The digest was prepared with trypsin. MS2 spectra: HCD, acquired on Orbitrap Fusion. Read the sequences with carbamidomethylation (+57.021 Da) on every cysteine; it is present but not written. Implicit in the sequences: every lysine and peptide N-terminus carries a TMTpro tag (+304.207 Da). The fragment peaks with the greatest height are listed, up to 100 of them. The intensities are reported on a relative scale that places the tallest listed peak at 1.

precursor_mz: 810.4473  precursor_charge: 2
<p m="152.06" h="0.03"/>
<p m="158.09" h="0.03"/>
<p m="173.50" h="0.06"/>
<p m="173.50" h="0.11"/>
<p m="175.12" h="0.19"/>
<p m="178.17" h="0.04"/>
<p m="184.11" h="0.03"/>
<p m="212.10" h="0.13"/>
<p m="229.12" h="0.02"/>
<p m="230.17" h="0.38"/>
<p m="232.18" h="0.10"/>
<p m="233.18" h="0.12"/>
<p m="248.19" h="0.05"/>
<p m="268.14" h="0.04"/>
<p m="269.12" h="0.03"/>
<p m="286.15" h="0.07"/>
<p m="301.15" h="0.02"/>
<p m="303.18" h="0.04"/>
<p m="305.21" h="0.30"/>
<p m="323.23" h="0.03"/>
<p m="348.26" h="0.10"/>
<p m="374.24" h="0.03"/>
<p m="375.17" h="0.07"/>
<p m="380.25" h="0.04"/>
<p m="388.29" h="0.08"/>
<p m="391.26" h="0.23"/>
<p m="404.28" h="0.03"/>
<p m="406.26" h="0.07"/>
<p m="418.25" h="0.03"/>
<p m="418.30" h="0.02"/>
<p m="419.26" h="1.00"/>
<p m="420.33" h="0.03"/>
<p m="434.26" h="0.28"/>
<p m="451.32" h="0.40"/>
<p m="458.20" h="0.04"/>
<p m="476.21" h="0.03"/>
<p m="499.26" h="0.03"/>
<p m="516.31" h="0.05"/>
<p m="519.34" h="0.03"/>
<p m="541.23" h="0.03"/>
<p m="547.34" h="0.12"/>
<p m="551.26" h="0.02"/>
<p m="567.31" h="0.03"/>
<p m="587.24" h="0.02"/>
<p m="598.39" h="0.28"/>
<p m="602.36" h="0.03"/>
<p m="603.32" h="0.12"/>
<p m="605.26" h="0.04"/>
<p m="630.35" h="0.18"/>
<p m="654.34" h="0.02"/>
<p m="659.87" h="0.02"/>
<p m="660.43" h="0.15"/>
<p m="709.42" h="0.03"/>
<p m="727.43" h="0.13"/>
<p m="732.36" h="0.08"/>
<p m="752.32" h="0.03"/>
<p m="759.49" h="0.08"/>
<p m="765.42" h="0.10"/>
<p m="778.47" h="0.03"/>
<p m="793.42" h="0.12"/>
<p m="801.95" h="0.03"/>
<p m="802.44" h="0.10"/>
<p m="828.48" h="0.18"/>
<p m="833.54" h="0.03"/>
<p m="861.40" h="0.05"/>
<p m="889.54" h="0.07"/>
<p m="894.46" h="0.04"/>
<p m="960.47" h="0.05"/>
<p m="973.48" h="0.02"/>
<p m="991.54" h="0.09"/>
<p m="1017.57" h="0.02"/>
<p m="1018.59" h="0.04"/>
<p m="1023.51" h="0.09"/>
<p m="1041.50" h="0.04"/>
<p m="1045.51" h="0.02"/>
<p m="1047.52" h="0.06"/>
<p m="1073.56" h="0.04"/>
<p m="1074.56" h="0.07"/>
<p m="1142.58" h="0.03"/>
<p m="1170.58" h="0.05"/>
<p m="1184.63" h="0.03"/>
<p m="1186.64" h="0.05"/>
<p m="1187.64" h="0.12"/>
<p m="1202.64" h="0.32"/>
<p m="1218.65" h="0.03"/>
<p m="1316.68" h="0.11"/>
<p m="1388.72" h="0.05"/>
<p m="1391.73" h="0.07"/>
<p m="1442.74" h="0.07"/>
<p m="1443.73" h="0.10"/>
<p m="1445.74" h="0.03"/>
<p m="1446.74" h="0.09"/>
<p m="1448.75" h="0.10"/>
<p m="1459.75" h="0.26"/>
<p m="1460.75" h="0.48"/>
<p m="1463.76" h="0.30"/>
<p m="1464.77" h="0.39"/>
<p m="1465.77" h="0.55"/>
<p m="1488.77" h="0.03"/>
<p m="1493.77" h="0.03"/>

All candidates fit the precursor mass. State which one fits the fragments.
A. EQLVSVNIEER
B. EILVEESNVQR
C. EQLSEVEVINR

Choose B, EILVEESNVQR. The counts of b and y ions that match are 3 for A, 14 for B and 5 for C.

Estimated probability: 0.99
Labelled peaks: 305.21 is tag ion, 434.26 is b1, 175.12 is y1, 660.43 is b3, 603.32 is y5, 547.34 is b2, 732.36 is y6, 759.49 is b4, 406.26 is a1, 286.15 is y2-NH3, 1186.64 is y10, 960.47 is y8, 861.40 is y7, 303.18 is y2, 1073.56 is y9, 519.34 is a2, 158.09 is y1-NH3, 499.26 is y4-NH3, 1218.65 is b8, 1017.57 is b6